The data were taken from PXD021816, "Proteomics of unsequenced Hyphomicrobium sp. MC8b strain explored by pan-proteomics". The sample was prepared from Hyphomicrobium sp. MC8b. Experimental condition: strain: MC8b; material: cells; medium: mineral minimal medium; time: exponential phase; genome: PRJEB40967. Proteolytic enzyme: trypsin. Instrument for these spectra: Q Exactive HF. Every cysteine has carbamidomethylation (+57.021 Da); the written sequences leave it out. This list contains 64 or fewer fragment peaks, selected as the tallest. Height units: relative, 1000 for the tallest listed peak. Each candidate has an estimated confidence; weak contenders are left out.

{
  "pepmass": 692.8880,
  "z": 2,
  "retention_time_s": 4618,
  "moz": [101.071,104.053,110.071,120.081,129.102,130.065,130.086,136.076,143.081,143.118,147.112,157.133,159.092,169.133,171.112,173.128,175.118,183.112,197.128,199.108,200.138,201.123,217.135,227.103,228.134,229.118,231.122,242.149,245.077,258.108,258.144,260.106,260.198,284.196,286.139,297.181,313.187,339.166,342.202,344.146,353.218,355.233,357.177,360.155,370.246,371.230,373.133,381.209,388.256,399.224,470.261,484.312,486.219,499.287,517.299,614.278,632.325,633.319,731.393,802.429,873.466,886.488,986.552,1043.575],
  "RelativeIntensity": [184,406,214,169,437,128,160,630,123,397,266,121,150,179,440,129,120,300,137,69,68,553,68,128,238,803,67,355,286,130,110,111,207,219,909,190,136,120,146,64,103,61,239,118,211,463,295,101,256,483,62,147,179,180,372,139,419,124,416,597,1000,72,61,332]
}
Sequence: LDLGIAAVDEQIK
Chance of being right: 99%
Modifications: none; Chemical formula: C61H105N15O21; Calculated mass: 1383.7609 Da; Error: +0.4 ppm; Intensity explained: 71%; Backbone bonds with an ion: 11 of 12; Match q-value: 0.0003; Neutral mass: 1383.761 Da
Peak labels:
mz,ion
147.112,y1+
260.198,y2+
388.256,y3+
517.299,y4+
632.325,y5+
731.393,y6+
802.429,y7+
873.466,y8+
986.552,y9+
1043.575,y10+
229.118,b2+
342.202,b3+
399.224,b4+
129.102,y1-H2O+
130.086,y1-NH3+
370.246,y3-H2O+
371.230,y3-NH3+
499.287,y4-H2O+
381.209,b4-H2O+
201.123,a2+
143.081,int(AA)
143.118,int(LG-CO)
171.112,int(LG)
242.149,int(QI)
245.077,int(DE)
258.108,int(EQ)
284.196,int(LGI)
286.139,int(DLG)
313.187,int(GIAA)
344.146,int(VDE)
355.233,int(LGIA)
357.177,int(AAVD)
373.133,int(DEQ)
486.219,int(DEQI)
101.071,Imm-Q